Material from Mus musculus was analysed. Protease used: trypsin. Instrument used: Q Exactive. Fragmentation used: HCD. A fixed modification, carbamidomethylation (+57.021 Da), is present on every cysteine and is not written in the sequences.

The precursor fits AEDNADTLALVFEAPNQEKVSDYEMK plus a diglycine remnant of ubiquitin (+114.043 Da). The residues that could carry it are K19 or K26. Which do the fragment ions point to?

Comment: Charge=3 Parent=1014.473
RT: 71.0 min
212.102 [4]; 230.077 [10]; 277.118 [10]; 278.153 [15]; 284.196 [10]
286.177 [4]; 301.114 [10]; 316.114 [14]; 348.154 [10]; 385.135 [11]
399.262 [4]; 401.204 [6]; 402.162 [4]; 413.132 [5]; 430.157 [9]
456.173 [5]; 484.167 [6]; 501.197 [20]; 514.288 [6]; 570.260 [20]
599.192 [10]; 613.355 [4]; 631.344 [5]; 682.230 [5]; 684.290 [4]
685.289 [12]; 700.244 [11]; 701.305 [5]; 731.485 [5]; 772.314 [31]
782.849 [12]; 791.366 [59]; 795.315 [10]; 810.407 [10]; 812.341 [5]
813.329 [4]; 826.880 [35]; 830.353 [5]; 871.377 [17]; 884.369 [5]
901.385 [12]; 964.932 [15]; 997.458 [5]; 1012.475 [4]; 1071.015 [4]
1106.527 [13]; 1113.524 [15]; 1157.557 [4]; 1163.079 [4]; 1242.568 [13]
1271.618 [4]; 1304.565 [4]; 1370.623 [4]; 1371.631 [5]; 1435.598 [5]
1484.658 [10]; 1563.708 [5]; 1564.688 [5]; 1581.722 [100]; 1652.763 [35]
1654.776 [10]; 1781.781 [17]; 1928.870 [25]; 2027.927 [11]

A fit to y4 at 570.260, y6 at 772.314 and y7 at 871.377 is obtained with K19 and not with K26. Result: site K19, AEDNADTLALVFEAPNQEK[+114.0429]VSDYEMK.

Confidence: secure
Peak annotations: int(PN) at 212.10 | int(DN) at 230.08 | y4-NH3 2+ at 277.12 | y2 at 278.15 | int(ALV) at 284.20 | int(TLA) at 286.18 | int(DNA) at 301.11 | b3 at 316.11 | int(FEA) at 348.15 | int(TLAL) at 399.26 | int(ADTL) at 401.20 | a4 at 402.16 | b4-NH3 at 413.13 | b4 at 430.16 | b5-NH3 at 484.17 | b5 at 501.20 | y4 at 570.26 | b6-NH3 at 599.19 | y5 at 685.29 | b7-NH3 at 700.24 | y6 at 772.31 | y12-NH3 2+ at 782.85 | y12 2+ at 791.37 | int(PNQEK[+114.0429]V) at 810.41 | b8-H2O at 812.34 | b8-NH3 at 813.33 | y13 2+ at 826.88 | b8 at 830.35 | y7 at 871.38 | b9-NH3 at 884.37 | b9 at 901.39 | y15 2+ at 964.93 | b10-NH3 at 997.46 | y17 2+ at 1071.02 | y18 2+ at 1106.53 | b11 at 1113.52 | y19 2+ at 1163.08 | y9 at 1242.57 | y10 at 1370.62 | b13-H2O at 1371.63 | y11 at 1484.66 | y12-H2O at 1563.71 | y12-NH3 at 1564.69 | y12 at 1581.72 | y13 at 1652.76 | b16-NH3 at 1654.78 | y14 at 1781.78 | b18 at 1928.87 | y16 at 2027.93